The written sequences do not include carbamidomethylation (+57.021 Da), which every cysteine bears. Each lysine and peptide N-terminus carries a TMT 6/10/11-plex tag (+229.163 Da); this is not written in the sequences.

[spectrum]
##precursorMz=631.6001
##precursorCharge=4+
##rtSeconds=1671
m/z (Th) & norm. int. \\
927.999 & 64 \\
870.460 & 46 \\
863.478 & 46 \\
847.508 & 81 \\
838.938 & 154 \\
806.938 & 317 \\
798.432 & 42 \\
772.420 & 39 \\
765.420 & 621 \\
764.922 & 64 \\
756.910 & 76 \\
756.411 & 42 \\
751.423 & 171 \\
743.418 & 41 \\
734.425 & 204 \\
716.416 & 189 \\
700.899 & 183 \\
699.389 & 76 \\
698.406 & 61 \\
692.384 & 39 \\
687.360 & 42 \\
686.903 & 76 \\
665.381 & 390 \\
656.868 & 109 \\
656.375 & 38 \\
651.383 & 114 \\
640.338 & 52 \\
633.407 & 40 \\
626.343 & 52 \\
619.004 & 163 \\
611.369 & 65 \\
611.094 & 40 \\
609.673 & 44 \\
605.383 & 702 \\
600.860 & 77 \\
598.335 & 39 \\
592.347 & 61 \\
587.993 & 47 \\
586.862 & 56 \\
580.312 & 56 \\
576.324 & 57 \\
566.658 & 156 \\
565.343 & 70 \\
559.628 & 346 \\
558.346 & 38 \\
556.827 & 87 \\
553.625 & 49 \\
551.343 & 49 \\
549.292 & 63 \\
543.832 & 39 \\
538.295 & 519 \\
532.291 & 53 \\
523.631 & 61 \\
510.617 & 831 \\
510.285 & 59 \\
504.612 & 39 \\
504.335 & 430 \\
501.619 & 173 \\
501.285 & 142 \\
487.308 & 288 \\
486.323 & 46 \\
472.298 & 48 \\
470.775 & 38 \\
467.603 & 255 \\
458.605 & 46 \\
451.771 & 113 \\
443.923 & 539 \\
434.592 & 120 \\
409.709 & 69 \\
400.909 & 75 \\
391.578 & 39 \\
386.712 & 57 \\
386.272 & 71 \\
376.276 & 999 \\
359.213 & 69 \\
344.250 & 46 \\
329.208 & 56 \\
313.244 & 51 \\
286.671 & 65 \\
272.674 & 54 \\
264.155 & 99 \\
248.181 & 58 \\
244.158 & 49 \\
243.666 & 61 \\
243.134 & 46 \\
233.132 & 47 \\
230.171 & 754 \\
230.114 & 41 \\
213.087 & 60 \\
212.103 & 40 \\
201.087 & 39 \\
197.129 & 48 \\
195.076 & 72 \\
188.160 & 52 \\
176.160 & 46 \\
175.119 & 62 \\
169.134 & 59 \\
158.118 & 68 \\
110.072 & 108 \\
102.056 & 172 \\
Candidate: RGEAEKAEAEM(+15.99)LETQK [confident]
Modified residues: oxidation on M11; Chemical formula: C98[13C]12H186N25[15N]3O36S; Precursor error: +3.7 ppm; Explained intensity: 64%; Bonds covered: 13 of 15; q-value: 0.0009; Protein: EH domain-binding protein 1-like protein 1 (Ehbp1l1, Q99MS7); Protein positions: 1006-1021
Peak annotations: 102.056 = imm E, 201.087 = internal EA, 212.103 = internal TQ-H2O, 230.114 = internal TQ, 230.171 = whole tag, 243.134 = internal LE, 244.158 = y2-NH3++, 286.671 = b3++, 376.276 = y1, 386.272 = b1, 386.712 = b5++, 400.909 = b7+++, 443.923 = b8+++, 467.603 = b9+++, 486.323 = y2-H2O, 487.308 = y2-NH3, 504.335 = y2, 510.617 = b10+++, 556.827 = b6-NH3++, 558.346 = internal AEK, 559.628 = b11+++, 565.343 = b6++, 592.347 = b7-NH3++, 600.860 = b7++, 605.383 = y3, 626.343 = b4-NH3, 640.338 = b13+++, 656.375 = b8-H2O++, 656.868 = b8-NH3++, 665.381 = b8++, 692.384 = b9-NH3++, 700.899 = b9++, 716.416 = y4-H2O, 734.425 = y4, 756.411 = b10-H2O++, 756.910 = b10-NH3++, 765.420 = b10++, 772.420 = b5, 838.938 = b11++, 847.508 = y5

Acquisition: Derived from Mus musculus. Recorded for this sample: strain: C57BL/6 background; material: tibialis anterior muscle; health: mixed: healthy and Duchenne muscular dystrophy models; time: 80 weeks of age; multiplexed genotypes: wild type, mdx, mdx52 (3 mice each); fraction: IEF fraction 62. Peptides were generated by digestion with trypsin. Spectra were acquired by HCD fragmentation; the instrument was Q Exactive.